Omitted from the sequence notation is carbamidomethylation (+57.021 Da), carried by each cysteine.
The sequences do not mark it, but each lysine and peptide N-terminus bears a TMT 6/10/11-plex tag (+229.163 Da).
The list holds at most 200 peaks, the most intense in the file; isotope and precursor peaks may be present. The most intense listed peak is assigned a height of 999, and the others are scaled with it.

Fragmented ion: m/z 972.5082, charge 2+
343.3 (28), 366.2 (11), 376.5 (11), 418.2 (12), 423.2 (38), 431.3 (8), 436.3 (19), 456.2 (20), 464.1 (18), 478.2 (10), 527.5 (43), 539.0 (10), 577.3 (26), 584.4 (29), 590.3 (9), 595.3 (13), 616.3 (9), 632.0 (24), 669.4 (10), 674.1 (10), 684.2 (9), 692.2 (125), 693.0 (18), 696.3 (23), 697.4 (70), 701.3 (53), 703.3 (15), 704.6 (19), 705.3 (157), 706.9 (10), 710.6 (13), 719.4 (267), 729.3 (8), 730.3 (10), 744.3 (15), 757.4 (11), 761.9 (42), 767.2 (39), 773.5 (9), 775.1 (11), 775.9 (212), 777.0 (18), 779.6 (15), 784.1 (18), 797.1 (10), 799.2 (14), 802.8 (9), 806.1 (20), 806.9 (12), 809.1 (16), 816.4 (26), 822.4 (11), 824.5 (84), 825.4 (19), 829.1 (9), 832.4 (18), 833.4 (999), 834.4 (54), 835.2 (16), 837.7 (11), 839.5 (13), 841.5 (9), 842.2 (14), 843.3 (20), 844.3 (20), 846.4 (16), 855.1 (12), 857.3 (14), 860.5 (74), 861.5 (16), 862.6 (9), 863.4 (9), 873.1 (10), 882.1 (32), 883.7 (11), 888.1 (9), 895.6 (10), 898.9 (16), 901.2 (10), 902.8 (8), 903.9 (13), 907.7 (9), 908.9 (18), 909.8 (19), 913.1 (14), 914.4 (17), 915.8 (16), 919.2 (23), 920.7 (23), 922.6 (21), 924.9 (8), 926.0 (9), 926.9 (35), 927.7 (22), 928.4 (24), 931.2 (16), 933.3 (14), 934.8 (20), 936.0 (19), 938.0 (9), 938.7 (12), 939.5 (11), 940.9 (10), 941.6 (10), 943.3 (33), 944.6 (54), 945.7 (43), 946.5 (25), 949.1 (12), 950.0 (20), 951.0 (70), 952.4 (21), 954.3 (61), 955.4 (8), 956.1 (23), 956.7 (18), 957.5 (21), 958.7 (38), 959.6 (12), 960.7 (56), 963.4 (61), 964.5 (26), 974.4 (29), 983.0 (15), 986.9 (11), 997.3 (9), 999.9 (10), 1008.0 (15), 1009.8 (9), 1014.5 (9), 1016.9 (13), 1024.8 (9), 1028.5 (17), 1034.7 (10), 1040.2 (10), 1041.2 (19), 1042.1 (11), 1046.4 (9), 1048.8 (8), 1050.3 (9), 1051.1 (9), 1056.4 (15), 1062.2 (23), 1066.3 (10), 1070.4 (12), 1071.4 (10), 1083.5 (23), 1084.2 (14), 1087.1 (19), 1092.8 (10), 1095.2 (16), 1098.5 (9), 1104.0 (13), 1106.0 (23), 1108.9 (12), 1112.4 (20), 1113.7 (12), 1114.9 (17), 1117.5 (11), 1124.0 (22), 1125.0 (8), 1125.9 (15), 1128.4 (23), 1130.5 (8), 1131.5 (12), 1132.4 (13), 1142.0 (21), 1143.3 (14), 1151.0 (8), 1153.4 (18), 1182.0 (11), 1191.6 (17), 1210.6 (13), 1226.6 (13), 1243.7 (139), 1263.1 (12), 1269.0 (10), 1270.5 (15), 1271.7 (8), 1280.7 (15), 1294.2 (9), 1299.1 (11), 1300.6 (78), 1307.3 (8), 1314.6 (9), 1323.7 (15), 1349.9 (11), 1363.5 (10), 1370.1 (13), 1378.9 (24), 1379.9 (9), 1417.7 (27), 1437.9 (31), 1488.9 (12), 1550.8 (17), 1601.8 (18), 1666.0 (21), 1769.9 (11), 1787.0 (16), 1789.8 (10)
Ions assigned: 343.3 (b1), 456.2 (b2), 527.5 (b3), 584.4 (b4), 697.4 (b5), 701.3 (y6), 719.4 (b12^2), 775.9 (b13^2), 816.4 (y7), 824.5 (b14-18^2), 833.4 (b14^2), 860.5 (b6), 861.5 (b6 13C), 952.4 (y9-18), 957.5 (b7-17), 1243.7 (b10), 1300.6 (b11), 1417.7 (y13), 1437.9 (b12), 1666.0 (b14)
Interpretation: ILAGLYNPGDGHIDPY [0.99]
PTMs: only the fixed ones
Precursor mass error: +1.4 ppm
Protein's organism: Mus musculus
Neutral mass: 1943.002 Da
Stretches of unproven order: N7-G9, P15-Y16

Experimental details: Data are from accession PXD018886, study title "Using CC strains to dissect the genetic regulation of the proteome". The origin of the sample is Mus musculus. Conditions of this sample: material: liver; strain: Collaborative Cross inbred strains (mixed); mixed: 10 Collaborative Cross mice of both sexes plus pooled reference channel. Digested with trypsin. Fragmentation by CID; spectra measured on Orbitrap Fusion Lumos. Expect fragment mass errors of up to 0.5 m/z.